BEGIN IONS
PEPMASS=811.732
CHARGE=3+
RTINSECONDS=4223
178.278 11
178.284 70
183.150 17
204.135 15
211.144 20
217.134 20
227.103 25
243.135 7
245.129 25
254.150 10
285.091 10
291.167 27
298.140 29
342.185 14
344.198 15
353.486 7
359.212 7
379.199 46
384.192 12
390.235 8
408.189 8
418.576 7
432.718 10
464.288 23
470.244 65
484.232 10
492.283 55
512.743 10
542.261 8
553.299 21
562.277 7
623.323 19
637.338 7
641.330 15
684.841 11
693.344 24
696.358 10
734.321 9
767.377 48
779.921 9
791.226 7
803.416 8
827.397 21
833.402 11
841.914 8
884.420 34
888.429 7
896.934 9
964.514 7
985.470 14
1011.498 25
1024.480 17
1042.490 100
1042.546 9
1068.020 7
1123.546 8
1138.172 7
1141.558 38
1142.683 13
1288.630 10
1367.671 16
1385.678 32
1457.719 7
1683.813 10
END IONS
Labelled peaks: [(204.135, "y2 +GK"), (291.167, "y3 +S"), (390.235, "y4 +V"), (553.299, "y5 +Y"), (379.199, "b4"), (492.283, "b5 +L"), (767.377, "b7 +M(+15.99)Q"), (254.150, "a3"), (464.288, "a5")]
Ranking: {"(-17.03)-QAVPLM(+15.99)QPESPIVGTGM(+15.99)EYVSGK": 0.90}
Molecular formula: C106H169N25O36S2
Monoisotopic mass: 2432.1603 Da
Intensity explained: 21%
Stretches of unproven order: Q1-P4, M6-Q7, P8-E18, G22-K23

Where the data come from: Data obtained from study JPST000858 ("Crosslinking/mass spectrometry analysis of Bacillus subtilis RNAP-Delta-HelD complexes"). Recorded for this sample: organism: Bacillus subtilis; material: purified RNA polymerase complex; genotype: RNAP from helD and rpoE (delta) deletion strain; treatment: delta added; extract: SEC-enriched crosslinked peptides; fraction: SEC fraction 6. The peptides result from digestion with trypsin. The spectra were recorded on Orbitrap Fusion Lumos.